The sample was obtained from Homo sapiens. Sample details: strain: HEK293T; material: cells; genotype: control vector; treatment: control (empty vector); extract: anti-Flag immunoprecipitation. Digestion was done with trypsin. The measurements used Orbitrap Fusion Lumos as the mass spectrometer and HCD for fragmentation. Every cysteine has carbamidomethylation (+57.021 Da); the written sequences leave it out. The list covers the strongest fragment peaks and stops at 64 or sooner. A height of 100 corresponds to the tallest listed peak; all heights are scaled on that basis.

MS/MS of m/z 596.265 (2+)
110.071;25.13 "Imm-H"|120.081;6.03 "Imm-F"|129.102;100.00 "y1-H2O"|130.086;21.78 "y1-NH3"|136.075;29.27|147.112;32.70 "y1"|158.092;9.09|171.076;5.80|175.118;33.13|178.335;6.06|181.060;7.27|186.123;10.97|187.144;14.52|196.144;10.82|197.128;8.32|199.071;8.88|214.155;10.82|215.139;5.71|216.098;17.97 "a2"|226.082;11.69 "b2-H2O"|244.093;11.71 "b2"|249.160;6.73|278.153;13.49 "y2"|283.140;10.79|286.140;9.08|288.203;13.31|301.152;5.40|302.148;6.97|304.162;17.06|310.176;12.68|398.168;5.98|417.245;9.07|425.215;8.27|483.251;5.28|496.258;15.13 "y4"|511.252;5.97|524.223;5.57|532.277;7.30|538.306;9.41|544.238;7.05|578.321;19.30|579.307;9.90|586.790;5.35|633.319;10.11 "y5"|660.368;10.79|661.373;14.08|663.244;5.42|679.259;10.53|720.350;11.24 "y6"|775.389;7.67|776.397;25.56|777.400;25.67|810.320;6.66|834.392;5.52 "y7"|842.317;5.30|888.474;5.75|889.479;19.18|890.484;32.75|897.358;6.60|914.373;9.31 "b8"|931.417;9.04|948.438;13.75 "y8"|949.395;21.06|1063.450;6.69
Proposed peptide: NENNSHAFMK
Confidence in the match: 0.99
Calculated mass: 1190.5139 Da; Matched intensity: 36%; Bond coverage: 7 of 9; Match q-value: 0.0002; Protein: Sister chromatid cohesion protein PDS5 homolog A (PDS5A, Q29RF7); Precursor neutral mass: 1190.515 Da